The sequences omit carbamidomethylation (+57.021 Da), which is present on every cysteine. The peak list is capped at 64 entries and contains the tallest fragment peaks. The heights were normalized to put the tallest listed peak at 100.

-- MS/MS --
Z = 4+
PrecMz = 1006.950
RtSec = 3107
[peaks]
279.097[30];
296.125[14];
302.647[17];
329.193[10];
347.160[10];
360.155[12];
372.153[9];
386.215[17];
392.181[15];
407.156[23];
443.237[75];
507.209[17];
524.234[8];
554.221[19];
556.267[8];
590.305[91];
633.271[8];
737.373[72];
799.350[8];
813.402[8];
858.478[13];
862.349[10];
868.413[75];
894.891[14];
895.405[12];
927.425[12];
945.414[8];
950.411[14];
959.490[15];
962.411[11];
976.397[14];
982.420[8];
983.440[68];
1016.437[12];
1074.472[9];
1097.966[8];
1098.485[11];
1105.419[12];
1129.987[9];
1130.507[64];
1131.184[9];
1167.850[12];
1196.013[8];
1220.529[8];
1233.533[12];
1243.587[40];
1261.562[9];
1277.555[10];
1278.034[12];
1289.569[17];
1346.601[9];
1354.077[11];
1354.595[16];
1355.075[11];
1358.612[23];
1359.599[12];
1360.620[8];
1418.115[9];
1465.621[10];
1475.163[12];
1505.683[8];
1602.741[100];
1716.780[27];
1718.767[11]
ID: DIYDQGGEQALKEGGGGDFSFHNPFDIFDMFFGGGPR
Estimated confidence: very high
Mods: none | Chemical formula: C182H250N46O57S | Cleavages seen: 18 of 36 | Protein's organism: Echinococcus multilocularis
Fragment annotation:
mz,ion
329.19,y3
386.22,y4
443.24,y5
590.31,y6
737.37,y7
868.41,y8
983.44,y9
1130.51,y10
1243.59,y11
1358.61,y12
1505.68,y13
1602.74,y14
1716.78,y15
927.43,y16^2
1289.57,y24^2
1354.08,y25^2
392.18,b3
507.21,b4
279.10,internal-YD
360.16,internal-PFD
372.15,internal-QGGE
407.16,internal-YDQ

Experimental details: This one is from Echinococcus multilocularis. Sample details: material: metacestode vesicle tissue; method: nanoLC C18, Q Exactive, data-dependent label-free. Peptides were generated by digestion with trypsin. Frag. method: HCD.